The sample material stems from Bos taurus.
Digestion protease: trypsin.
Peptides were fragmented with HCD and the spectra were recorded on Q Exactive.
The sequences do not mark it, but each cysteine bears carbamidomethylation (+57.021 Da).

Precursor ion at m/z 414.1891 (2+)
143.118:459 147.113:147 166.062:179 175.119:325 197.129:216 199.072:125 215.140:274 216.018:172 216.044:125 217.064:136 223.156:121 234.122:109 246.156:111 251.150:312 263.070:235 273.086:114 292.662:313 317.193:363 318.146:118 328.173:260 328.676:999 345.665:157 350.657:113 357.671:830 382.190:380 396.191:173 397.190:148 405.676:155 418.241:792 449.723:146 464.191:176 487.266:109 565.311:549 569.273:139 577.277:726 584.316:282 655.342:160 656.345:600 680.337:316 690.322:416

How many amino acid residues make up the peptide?
It contains 7 residues.

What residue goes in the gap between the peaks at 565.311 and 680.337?
Taking the difference yields 115.026, in agreement with aspartate (D), residue mass 115.027.

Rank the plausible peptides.
M[+15.9949]DFTAAR [high]

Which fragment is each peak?
y1: 175.12
b2-CH4SO: 199.07
y2: 246.16
b2: 263.07
y3: 317.19
parent-CH4SO++: 382.19
parent-NH3++: 405.68
y4: 418.24
y5: 565.31
y6: 680.34

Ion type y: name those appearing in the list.
y1, y2, y3, y4, y5 and y6.

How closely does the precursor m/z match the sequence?
Compared with the calculated m/z (414.1894), the error amounts to -0.8 ppm.

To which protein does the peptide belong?
DnaJ homolog subfamily C member 3 (DNAJC3, Q27968), residues 102 to 108.